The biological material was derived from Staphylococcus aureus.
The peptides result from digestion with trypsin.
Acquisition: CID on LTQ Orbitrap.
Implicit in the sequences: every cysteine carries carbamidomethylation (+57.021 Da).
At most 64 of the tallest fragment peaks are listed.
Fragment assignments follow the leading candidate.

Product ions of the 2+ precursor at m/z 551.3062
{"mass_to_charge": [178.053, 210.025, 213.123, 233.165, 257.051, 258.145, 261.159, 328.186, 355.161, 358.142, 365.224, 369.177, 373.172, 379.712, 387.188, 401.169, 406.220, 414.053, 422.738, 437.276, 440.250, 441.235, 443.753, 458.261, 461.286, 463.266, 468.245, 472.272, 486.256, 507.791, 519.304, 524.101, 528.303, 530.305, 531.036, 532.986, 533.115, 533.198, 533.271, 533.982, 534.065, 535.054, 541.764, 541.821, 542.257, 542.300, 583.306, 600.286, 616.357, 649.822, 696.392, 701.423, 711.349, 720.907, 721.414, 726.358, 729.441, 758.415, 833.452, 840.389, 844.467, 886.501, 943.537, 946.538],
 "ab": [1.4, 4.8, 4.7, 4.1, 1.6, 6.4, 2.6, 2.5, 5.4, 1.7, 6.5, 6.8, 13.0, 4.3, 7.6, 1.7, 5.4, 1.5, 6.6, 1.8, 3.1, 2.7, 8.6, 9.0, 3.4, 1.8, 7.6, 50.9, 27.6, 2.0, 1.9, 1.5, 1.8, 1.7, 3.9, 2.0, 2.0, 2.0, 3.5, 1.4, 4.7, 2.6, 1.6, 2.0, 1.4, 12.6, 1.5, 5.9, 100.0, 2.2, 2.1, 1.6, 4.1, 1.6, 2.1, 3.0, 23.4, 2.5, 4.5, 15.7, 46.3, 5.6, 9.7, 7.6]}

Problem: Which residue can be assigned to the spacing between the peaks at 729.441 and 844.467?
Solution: Gap of 115.026 observed, consistent with residue mass 115.027 for aspartate (D).

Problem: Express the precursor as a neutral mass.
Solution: (m/z − 1.00728) × 2 = 1100.598 Da.

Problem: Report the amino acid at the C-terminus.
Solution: The residue is histidine (H).

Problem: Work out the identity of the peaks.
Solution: [(258.145, "b3"), (328.186, "internal-VDL"), (355.161, "b4-H2O"), (365.224, "y6^2"), (373.172, "b4"), (406.220, "y3"), (422.738, "y7^2"), (458.261, "a5"), (461.286, "internal-LPIH"), (463.266, "y8-H2O^2"), (468.245, "b5-H2O"), (472.272, "y8^2"), (486.256, "b5"), (507.791, "y9^2"), (519.304, "y4"), (542.300, "parent-H2O^2"), (583.306, "b6"), (616.357, "y5"), (696.392, "b7"), (729.441, "y6"), (833.452, "b8"), (844.467, "y7"), (943.537, "y8"), (946.538, "b9")]

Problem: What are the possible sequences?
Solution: SAVDLPIHLH, 99%

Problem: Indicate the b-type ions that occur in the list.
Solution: b3, b4, b5, b6, b7, b8 and b9.

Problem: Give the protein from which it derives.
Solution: Pyruvate carboxylase (pycA, A0A0H3JRU9), residues 732 to 741.